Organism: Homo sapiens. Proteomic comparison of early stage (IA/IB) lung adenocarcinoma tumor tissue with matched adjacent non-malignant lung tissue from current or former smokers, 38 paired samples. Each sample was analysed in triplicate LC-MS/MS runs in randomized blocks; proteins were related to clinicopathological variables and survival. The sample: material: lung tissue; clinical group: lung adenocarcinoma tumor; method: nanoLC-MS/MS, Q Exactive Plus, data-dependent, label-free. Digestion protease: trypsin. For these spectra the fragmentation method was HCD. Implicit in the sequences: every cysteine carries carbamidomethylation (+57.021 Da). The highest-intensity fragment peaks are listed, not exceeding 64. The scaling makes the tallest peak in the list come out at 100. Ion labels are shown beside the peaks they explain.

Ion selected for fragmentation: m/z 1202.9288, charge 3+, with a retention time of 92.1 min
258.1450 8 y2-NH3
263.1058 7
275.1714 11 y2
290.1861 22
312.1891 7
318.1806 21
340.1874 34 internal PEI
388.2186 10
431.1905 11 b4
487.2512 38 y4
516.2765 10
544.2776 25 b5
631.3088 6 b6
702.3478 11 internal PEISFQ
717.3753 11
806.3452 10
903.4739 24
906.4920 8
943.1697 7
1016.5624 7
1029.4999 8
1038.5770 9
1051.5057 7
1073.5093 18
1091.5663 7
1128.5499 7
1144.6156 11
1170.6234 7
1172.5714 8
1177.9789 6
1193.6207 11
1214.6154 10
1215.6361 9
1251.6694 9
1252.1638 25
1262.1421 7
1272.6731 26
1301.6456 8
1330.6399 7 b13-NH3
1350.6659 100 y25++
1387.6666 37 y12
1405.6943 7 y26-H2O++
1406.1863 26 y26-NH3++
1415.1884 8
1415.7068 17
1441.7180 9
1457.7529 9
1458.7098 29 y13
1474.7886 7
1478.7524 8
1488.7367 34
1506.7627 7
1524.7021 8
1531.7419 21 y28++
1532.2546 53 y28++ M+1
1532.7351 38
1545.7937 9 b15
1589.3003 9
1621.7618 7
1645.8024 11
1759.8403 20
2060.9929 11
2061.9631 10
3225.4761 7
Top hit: GFPEISFQPSSAVVVTWESVAPYQGPSRDPDQK with an M+1 precursor
Confidence: 75%
Also possible: GFPEISFQ(+0.98)PSSAVVVTWESVAPYQGPSRDPDQK, probability 15%
Deamidation and a 13C precursor both add about 1 Da.